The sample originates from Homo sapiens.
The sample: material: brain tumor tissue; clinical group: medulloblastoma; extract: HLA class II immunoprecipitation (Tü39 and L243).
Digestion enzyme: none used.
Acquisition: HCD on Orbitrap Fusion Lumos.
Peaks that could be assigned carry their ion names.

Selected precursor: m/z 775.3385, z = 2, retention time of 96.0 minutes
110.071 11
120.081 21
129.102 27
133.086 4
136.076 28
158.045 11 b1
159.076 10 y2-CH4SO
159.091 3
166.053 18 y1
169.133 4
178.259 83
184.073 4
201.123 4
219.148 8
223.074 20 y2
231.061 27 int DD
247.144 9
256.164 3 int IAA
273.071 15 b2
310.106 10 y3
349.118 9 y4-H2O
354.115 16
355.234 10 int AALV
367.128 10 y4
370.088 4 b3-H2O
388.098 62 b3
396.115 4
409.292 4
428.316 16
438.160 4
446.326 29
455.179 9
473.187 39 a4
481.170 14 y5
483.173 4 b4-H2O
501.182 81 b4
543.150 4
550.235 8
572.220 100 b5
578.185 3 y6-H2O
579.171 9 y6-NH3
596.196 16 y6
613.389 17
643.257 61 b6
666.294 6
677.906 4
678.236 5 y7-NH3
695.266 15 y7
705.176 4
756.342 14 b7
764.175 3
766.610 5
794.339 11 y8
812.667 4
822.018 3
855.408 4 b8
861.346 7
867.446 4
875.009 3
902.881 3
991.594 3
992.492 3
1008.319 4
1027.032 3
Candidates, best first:
* [Acetyl]-DDDIAALVVDNGSGM[Oxidation], 0.99
Modifications: acetylation on the N-terminus and oxidation on M15
Precursor mass error: +0.7 ppm
Matched intensity: 61%
Backbone bonds with an ion: 14 of 14
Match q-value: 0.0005
Source protein: Actin, cytoplasmic 1 (ACTB, P60709)
Protein's organism: Homo sapiens
Neutral mass: 1548.662 Da